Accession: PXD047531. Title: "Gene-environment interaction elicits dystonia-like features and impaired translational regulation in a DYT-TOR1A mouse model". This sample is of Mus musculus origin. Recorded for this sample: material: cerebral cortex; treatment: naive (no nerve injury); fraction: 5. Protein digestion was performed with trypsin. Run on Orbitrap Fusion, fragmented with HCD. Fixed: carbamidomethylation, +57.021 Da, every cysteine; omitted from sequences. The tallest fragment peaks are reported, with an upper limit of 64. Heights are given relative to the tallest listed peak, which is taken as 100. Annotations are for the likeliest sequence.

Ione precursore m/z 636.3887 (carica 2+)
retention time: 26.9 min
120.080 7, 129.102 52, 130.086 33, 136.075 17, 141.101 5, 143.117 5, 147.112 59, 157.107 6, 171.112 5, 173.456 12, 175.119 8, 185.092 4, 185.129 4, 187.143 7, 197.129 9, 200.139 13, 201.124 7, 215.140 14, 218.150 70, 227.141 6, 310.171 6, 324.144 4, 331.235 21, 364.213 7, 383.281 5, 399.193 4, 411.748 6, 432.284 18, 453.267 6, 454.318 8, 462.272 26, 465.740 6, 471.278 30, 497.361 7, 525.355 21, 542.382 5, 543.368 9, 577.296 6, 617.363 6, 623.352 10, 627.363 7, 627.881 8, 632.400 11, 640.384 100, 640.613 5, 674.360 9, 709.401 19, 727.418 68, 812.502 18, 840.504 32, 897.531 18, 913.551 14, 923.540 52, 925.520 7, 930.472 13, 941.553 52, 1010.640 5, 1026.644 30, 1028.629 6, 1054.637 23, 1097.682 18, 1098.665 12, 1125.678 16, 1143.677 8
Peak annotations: 130.086 y1-NH3; 147.112 y1; 185.129 internal IA; 197.129 internal IT-H2O; 200.139 y2-H2O; 201.124 y2-NH3; 215.140 internal IT; 218.150 y2; 331.235 y3; 364.213 b7^2; 383.281 b3; 411.748 b8-H2O^2; 432.284 y4; 454.318 b4; 462.272 b9-H2O^2; 471.278 b9^2; 497.361 a5; 525.355 b5; 623.352 b6-NH3; 627.881 prec-NH3^2; 632.400 y6; 640.384 b6; 709.401 b7-H2O; 727.418 b7; 812.502 a8; 840.504 b8; 913.551 a9; 923.540 b9-H2O; 941.553 b9; 1026.644 a10; 1054.637 b10; 1097.682 a11; 1098.665 y11-NH3; 1125.678 b11
ID: RIIAAN(deam)SITLAK [99%]
Modified residues: deamidation on N6 | Formula: C56H102N16O17 | Calculated monoisotopic mass: 1270.7609 Da | Mass error: +1.5 ppm | Matched intensity: 76% | Cleavages seen: 9 of 11 | Protein's organism: Mus musculus | Precursor neutral mass: 1270.763 Da | Residues whose order the peaks leave open: R1-I3